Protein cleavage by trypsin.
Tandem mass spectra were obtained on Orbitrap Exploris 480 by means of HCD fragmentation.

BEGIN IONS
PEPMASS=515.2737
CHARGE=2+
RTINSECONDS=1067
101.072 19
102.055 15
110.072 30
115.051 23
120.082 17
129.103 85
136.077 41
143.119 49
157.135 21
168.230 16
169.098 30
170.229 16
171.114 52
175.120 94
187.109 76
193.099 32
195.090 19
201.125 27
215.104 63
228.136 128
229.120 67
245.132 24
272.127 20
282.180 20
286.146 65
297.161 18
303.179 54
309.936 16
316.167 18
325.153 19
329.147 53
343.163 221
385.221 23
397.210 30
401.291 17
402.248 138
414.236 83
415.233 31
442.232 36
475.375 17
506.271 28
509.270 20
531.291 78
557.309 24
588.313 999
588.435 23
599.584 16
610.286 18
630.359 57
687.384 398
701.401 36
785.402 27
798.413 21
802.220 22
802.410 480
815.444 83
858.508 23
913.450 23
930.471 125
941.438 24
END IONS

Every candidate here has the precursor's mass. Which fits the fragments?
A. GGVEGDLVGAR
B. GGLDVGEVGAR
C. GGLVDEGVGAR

It's B: GGLDVGEVGAR.

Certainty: firm
Fragment ions:
mz,ion
102.06,imm. E
115.05,b2
143.12,GL-CO internal
171.11,GL internal
175.12,y1
187.11,DV-CO internal
201.13,LD-CO internal
215.10,DV internal
228.14,b3
229.12,LD internal
272.13,DVG internal
286.15,y6-NH3^2+
303.18,y3
325.15,b4-H2O
343.16,b4
385.22,y4-NH3
402.25,y4
414.24,a5
442.23,b5
506.27,parent-H2O^2+
531.29,y5
588.31,y6
610.29,b7-H2O
687.38,y7
802.41,y8